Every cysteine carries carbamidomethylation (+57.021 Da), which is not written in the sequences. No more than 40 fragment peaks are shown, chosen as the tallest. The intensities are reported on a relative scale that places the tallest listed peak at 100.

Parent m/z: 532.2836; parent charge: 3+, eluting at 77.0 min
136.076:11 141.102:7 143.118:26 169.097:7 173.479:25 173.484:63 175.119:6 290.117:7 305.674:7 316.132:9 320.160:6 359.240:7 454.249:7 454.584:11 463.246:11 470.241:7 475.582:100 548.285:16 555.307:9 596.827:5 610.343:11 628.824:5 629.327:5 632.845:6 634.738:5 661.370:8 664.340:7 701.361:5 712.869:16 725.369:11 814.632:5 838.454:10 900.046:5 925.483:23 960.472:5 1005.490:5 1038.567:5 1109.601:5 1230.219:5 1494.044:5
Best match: GIPAM(+15.99)ALSLDNHLAR (confident, 99%)
Formula: C68H115N21O21S
Calculated monoisotopic mass: 1593.8297 Da
Error: -0.5 ppm
Matched intensity: 57%
Cleavages seen: 11 of 14
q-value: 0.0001
Protein match: Survival protein SurE-like phosphatase/nucleotidase domain-containing protein (CHLRE_10g436500v5, A8IGE2)
Protein's organism: Chlamydomonas reinhardtii
Residues whose order the peaks leave open: G1-I2, N11-H12, L13-A14
Labelled peaks: 175.119 is y1, 359.240 is y3, 610.343 is y5, 305.674 is y5++, 725.369 is y6, 838.454 is y7, 925.483 is y8, 463.246 is y8++, 1038.567 is y9, 1109.601 is y10, 555.307 is y10++, 628.824 is y11++, 664.340 is y12++, 712.869 is y13++, 475.582 is y13+++, 596.827 is y11-CH4SO++, 143.118 is a2, 290.117 is int. AM(+15.99)A, 316.132 is int. PAM(+15.99), 629.327 is y11++ 13C

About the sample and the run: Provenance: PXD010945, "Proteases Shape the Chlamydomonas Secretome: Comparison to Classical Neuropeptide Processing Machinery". The sample was sourced from Chlamydomonas reinhardtii. Sample details: material: soluble secretome of mating gametes; extract: SDS-PAGE gel slice, tryptic digest. Digestion of the proteins employed trypsin. MS/MS on Orbitrap Fusion, fragmentation by HCD.